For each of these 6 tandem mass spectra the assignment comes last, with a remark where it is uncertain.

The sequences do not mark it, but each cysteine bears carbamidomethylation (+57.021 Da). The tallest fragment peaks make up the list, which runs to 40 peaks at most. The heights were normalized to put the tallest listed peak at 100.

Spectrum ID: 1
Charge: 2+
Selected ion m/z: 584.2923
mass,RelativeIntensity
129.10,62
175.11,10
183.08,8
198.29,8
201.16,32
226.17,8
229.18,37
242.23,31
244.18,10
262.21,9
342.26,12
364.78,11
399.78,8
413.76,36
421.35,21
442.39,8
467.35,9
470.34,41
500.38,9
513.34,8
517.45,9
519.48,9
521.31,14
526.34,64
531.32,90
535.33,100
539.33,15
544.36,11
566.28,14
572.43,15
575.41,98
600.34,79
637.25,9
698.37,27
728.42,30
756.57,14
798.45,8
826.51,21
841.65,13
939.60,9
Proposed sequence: EVIKS[Phospho]PTASR
Probability correct: 0.99
Alternatives: none in contention
Elemental formula: C46H83N14O19P | Precursor neutral mass: 1166.570 Da | Order not fixed by the main ion series: E1-V2, P6-A8
Annotation: 175.11 is y1, 262.21 is y2, 531.32 is y5, 698.37 is y6, 826.51 is y7, 413.76 is y7^2, 939.60 is y8, 229.18 is b2, 342.26 is b3, 470.34 is b4, 637.25 is b5, 244.18 is y2-18, 513.34 is y5-18, 600.34 is y6-98, 728.42 is y7-98, 364.78 is y7-98^2, 841.65 is y8-98, 421.35 is y8-98^2, 539.33 is b5-98, 201.16 is a2, 442.39 is a4, 535.33 is p-98^2, 575.41 is p-18^2

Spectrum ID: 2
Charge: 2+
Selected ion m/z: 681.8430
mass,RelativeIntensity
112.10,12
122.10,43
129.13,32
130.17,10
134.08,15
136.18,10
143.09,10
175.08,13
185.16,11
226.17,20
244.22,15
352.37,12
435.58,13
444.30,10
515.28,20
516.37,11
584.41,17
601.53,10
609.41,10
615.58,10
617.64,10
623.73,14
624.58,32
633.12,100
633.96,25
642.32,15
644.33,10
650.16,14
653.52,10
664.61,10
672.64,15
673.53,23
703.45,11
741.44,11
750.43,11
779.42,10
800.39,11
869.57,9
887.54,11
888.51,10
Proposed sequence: unidentified
Precursor neutral mass: 1361.671 Da

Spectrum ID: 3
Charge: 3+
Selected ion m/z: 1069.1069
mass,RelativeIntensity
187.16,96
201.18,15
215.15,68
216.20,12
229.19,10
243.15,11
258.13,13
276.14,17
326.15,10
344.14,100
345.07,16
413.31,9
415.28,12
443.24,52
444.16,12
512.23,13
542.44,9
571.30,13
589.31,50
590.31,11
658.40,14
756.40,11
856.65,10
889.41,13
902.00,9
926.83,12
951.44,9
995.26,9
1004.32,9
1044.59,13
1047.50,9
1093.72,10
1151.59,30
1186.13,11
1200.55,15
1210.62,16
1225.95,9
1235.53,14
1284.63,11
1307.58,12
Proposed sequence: not identified
Precursor neutral mass: 3204.299 Da

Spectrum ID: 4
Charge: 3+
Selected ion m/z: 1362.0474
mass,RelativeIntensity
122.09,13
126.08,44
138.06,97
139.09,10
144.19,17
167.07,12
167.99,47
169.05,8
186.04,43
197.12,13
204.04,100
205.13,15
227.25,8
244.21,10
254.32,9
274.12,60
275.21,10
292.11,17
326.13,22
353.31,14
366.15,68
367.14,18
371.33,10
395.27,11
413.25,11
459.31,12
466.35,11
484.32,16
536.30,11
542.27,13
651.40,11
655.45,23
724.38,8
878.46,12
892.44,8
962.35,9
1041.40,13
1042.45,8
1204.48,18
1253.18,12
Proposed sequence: unidentified
Precursor neutral mass: 4083.120 Da

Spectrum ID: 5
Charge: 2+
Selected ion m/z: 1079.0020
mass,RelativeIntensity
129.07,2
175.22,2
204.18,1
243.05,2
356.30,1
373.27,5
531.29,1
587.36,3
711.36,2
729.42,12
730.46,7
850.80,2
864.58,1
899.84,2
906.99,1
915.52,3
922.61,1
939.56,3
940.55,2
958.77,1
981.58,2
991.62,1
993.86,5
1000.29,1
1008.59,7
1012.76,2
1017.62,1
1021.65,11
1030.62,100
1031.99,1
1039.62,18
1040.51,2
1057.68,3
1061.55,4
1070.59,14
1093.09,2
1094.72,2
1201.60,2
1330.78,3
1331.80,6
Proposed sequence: unknown
Precursor neutral mass: 2155.989 Da

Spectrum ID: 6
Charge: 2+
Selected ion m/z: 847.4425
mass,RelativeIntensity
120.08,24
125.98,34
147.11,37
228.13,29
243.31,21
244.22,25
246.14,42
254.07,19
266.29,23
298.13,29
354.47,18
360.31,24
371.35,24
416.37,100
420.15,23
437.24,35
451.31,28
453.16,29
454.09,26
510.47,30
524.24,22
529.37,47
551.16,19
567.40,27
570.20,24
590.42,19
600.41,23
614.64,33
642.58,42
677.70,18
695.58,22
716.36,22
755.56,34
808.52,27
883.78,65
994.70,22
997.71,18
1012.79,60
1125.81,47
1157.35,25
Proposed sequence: ET[Phospho]SGNLEQLLLAVVK
Probability correct: 0.55
Alternatives: ETS[Phospho]GNLEQLLLAVVK (0.45)
Precursor neutral mass: 1692.870 Da
Annotation under the best match: 147.11 is y1, 246.14 is y2, 416.37 is y4, 529.37 is y5, 642.58 is y6, 755.56 is y7, 883.78 is y8, 1012.79 is y9, 1125.81 is y10, 228.13 is y2-18, 994.70 is y9-18, 437.24 is b4-18, 551.16 is b5-18

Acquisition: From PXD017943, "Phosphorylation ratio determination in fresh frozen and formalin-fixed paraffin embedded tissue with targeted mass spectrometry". The material is from Homo sapiens. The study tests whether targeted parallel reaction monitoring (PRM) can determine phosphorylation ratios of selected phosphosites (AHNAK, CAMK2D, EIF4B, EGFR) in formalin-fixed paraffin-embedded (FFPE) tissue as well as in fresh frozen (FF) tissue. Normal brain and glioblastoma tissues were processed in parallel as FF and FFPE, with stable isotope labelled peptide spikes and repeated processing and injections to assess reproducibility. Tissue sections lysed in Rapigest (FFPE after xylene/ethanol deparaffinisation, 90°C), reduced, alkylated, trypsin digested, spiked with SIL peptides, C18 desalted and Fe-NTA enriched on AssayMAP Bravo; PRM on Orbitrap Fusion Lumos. Mass spectrometer: Orbitrap Fusion Lumos. Fragments were measured at unit resolution, so match them within 0.5 m/z.